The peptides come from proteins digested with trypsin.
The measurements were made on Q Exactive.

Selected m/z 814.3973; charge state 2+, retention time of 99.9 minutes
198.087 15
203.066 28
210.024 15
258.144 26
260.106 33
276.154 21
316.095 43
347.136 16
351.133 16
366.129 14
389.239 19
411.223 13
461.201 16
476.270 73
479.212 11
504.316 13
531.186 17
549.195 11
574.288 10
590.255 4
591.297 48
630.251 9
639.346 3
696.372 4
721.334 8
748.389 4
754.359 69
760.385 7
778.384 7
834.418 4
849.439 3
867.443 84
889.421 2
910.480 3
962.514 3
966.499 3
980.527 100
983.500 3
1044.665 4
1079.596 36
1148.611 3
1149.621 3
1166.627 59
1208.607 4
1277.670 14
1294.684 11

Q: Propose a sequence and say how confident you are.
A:
  DSMQSVILYDSLEK (very high)

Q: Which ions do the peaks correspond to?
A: 203.066 is b(2); 258.144 is y(2)-H2O; 260.106 is int MQ; 276.154 is y(2); 316.095 is b(3)-H2O; 347.136 is int SMQ; 366.129 is int YDS; 389.239 is y(3); 476.270 is y(4); 479.212 is int LYDS; 531.186 is b(5)-H2O; 549.195 is b(5); 591.297 is y(5); 630.251 is b(6)-H2O; 754.359 is y(6); 849.439 is y(7)-H2O; 867.443 is y(7); 962.514 is y(8)-H2O; 980.527 is y(8); 1079.596 is y(9); 1148.611 is y(10)-H2O; 1149.621 is y(10)-H2O 13C; 1166.627 is y(10); 1277.670 is y(11)-NH3; 1294.684 is y(11)

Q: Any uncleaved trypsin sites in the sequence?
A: Missed sites: 0.

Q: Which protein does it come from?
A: Complement C5 isoform X1 (c5, A0A1S3PRG9), residues 1216 to 1229.

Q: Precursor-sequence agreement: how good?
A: m/z (calc) = 814.3978; error = -0.6 ppm.